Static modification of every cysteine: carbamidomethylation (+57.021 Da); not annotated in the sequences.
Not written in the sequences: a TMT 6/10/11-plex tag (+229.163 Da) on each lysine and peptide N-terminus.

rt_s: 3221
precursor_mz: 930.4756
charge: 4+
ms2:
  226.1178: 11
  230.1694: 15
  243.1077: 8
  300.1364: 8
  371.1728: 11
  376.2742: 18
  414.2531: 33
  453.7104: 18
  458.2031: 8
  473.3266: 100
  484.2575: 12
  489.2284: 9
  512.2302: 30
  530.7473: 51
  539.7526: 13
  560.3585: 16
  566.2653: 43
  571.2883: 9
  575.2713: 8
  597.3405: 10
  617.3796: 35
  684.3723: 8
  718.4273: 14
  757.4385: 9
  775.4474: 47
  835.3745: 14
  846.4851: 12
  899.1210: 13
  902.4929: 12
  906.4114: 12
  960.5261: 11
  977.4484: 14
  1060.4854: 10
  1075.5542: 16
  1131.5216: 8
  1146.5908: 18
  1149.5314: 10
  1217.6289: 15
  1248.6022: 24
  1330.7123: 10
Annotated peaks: 376.2742: y1 +K, 473.3266: y2 +P, 560.3585: y3 +S, 617.3796: y4 +G, 718.4273: y5 +T, 775.4474: y6 +G, 846.4851: y7 +A, 960.5261: y8 +N, 1075.5542: y9 +D, 1146.5908: y10 +A, 1217.6289: y11 +A, 1330.7123: y12 +L, 512.2302: b2 +TT[Phospho], 835.3745: b5 +PPE, 906.4114: b6 +A, 977.4484: b7 +A, 1149.5314: b9 +TA, 1248.6022: b10 +V, 757.4385: y6-18, 414.2531: b2-98, 1060.4854: b8-18, 1131.5216: b9-18, 243.1077: internal QN, 300.1364: internal PMA, 371.1728: internal PMAA, 484.2575: internal PMAAL, 597.3405: internal PMAALI, 230.1694: tag ion
Rank 1: TT[Phospho]PPEAATAVQNSQSPMAALILAADNAGTGSPK, probability 0.80 / T[Phospho]TPPEAATAVQNSQSPMAALILAADNAGTGSPK, probability 0.20
The site of the modification is ambiguous.
Protein's organism: Danio rerio
Precursor neutral mass: 3717.873 Da

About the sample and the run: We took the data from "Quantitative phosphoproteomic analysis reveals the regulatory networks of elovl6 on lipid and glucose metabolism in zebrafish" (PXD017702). This sample is of Danio rerio origin. The study asks how loss of the fatty acid elongase elovl6 rewires lipid and glucose metabolism in zebrafish liver. Livers of wild-type and elovl6 knockout fish (three fish pooled per sample, three samples per genotype) were analysed by transcriptomics, TMT proteomics and TMT phosphoproteomics. These runs are high-pH fractions of one TMT-labelled, phosphopeptide-enriched pool holding both genotypes. Cleavage enzyme: trypsin. Instrument: Q Exactive Plus; fragmentation: HCD.